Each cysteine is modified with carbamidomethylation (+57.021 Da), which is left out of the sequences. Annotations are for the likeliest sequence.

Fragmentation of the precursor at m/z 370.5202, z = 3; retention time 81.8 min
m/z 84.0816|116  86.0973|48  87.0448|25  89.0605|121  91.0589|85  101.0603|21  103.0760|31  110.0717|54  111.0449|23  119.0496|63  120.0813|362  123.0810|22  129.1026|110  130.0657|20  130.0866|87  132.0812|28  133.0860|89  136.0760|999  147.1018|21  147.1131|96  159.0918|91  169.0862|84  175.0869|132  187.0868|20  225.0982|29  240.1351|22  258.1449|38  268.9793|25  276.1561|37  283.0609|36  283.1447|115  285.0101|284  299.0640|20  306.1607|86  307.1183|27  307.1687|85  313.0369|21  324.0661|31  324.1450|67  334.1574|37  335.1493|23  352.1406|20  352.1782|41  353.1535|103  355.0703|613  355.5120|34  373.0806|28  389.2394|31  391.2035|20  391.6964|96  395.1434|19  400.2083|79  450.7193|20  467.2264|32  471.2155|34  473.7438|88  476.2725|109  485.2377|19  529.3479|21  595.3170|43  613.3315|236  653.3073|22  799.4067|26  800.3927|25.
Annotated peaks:
147.11: y1 +K
276.16: y2 +E
389.24: y3 +L
476.27: y4 +S
613.33: y5 +H
307.17: y5^2+
799.41: y6 +W
400.21: y6^2+
473.74: y7^2+ +F
129.10: y1-H2O
130.09: y1-NH3
258.14: y2-H2O
595.32: y5-H2O
391.20: y6-H2O^2+
391.70: y6-NH3^2+
283.14: a2
225.10: internal HS
306.16: internal FW-CO
324.15: internal WH
334.16: internal FW
467.23: internal HSLE
471.22: internal FWH
84.08: Imm-K-NH3
86.10: Imm-L/I
110.07: Imm-H
120.08: Imm-F
136.08: Imm-Y
159.09: Imm-W
Ranked matches:
#1 YFWHSLEK - 0.99
PTMs: none | Formula: C55H72N12O13 | Matched intensity: 59% | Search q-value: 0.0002 | Source protein: Cell division control protein 73 (CDC73, Q06697) | Position in protein: 378-385

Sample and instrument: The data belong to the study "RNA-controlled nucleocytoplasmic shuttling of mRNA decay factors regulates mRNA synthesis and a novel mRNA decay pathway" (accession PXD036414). Derived from Saccharomyces cerevisiae. Sample details: treatment: anti-FLAG pull-down (bait Xrn1-FLAG); extract: SDS-PAGE in-gel tryptic digest. Proteins were proteolysed with trypsin. Tandem mass spectra were obtained on Q Exactive by means of HCD fragmentation.